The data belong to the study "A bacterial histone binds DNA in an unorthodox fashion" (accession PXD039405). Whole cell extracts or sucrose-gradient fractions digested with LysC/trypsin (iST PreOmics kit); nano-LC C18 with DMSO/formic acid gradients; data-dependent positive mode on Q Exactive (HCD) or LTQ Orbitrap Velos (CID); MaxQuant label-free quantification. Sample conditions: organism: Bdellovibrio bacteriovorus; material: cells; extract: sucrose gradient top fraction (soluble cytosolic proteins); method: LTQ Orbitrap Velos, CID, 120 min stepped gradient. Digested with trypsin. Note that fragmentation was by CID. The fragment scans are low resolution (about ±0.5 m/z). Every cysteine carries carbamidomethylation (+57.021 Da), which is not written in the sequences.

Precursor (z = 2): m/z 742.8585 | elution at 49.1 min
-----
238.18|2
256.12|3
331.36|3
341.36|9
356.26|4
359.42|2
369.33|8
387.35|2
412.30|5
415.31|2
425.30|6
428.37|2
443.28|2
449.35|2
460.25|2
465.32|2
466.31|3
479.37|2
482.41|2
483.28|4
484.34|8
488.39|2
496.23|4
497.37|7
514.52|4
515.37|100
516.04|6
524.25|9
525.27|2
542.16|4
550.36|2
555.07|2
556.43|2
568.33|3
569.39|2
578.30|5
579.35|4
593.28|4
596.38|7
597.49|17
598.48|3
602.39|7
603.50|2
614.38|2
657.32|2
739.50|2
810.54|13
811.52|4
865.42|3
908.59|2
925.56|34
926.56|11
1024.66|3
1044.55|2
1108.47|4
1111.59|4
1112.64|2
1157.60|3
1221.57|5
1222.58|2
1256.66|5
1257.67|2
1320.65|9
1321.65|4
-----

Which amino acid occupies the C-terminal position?
K (lysine).

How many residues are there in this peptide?
The peptide is 13 residues long.

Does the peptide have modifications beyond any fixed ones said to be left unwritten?
Yes; oxidation on M3.

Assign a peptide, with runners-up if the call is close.
1. EPM(ox)SVDAHNELVK (secure, 99%)

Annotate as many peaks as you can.
y3-H2O+: 341.36
b3-H2O+: 356.26
y3+: 359.42
b4-H2O+: 443.28
y4+: 488.39
b5-H2O+: 542.16
y10++: 556.43
y5+: 602.39
y5+ 13C: 603.50
b6-H2O+: 657.32
y6+: 739.50
y7+: 810.54
y7+ 13C: 811.52
b8-H2O+: 865.42
y8+: 925.56
y8+ 13C: 926.56
y9+: 1024.66
b10-H2O+: 1108.47
y10+: 1111.59
y10+ 13C: 1112.64
b11-H2O+: 1221.57
b12-H2O+: 1320.65

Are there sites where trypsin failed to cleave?
No.

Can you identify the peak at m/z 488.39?
That peak, m/z 488.39, is y4+: the last 4 residues (ELVK), charge 1+.

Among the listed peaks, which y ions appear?
y3, y4, y5, y6, y7, y8, y9 and y10.

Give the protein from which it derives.
Putative formiminoglutamase (Bd1603, Q6MMM4, Bdellovibrio bacteriovorus), residues 124 to 136.